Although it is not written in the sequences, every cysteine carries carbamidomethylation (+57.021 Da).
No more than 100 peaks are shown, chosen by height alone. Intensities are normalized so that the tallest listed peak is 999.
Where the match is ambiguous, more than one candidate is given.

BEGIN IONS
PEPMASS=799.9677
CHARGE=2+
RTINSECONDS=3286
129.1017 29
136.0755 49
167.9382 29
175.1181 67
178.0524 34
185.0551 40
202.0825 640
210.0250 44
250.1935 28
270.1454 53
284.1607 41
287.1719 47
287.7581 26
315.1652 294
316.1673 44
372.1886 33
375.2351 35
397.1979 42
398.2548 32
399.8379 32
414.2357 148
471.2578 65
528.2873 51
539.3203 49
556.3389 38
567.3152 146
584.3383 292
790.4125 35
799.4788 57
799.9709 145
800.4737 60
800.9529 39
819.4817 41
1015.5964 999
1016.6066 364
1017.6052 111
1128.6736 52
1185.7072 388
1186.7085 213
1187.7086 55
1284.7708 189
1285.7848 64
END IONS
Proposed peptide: SNIVGLPVSMLLLSR (high, 99%)
Theoretical neutral mass: 1597.9225 Da
Precursor mass error: -1.1 ppm
Matched intensity: 88%
Bond coverage: 8 of 14
Protein: Methenyl tetrahydrofolate cyclohydrolase / NADP-dependent methylene H4F dehydrogenase (DDB_G0283121, Q54RI8)
Species: Dictyostelium discoideum
Measured neutral mass: 1597.921 Da
Residues the ladder does not order: S1-N2, P7-V8, S9-L12, L13-S14
Annotated peaks:
- y1, 175.1181
- y3, 375.2351
- y7, 819.4817
- y9, 1015.5964
- y10, 1128.6736
- y11, 1185.7072
- y12, 1284.7708
- b2, 202.0825
- b3, 315.1652
- b4, 414.2357
- b5, 471.2578
- b6, 584.3383
- y10-NH3++, 556.3389
- b2-NH3, 185.0551
- b6-NH3, 567.3152
- a3, 287.1719
- p++, 799.9709
- PVS internal, 284.1607
- PVSML internal, 528.2873
- b3 isotope, 316.1673
- p++ isotope, 800.4737
- y9 isotope, 1016.6066
- y9 2nd isotope, 1017.6052
- y11 isotope, 1186.7085
- y11 2nd isotope, 1187.7086
- y12 isotope, 1285.7848

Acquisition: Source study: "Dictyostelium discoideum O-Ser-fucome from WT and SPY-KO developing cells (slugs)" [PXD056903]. This one is from Dictyostelium discoideum. The sample: strain: AX3; genotype: wild type; treatment: immunoprecipitation with anti-O-Ser-fucose antibody; extract: anti-FOS immunoprecipitate. The protease used was trypsin. Measured on Q Exactive Plus (HCD).